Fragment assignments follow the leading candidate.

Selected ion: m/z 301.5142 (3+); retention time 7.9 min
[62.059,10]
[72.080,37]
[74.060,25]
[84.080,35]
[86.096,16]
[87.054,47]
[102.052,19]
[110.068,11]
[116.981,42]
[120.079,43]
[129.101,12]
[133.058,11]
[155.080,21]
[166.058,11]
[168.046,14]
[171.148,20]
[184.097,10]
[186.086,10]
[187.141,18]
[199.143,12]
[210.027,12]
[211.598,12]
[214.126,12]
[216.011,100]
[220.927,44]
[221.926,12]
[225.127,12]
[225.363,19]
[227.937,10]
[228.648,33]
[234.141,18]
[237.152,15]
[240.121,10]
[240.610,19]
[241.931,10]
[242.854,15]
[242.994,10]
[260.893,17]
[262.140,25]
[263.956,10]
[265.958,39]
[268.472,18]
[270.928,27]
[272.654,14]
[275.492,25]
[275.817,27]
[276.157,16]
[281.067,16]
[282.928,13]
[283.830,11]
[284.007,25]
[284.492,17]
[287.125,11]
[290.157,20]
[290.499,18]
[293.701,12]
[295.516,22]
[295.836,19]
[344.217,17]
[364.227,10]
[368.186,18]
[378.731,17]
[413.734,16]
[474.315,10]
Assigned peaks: 74.06 -> y1 2+, 293.70 -> y5 2+, 344.22 -> y6 2+, 129.10 -> y1-H2O, 228.65 -> y4-NH3 2+, 87.05 -> a1, 295.52 -> p-H2O 3+, 295.84 -> p-NH3 3+, 84.08 -> imm(K-NH3), 86.10 -> imm(L/I)
Shortlist: {"NTTIPTKK": "good"}
Mods: none
Calculated mass: 901.5233 Da
Precursor error: -2.8 ppm
Bonds covered: 3 of 7
Neutral mass: 901.521 Da

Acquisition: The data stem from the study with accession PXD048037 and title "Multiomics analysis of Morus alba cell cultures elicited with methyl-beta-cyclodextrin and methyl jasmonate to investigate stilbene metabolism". The material is from Morus alba. Protease: trypsin. Instrument and fragmentation method: 6550 iFunnel Q-TOF LC/MS, CID.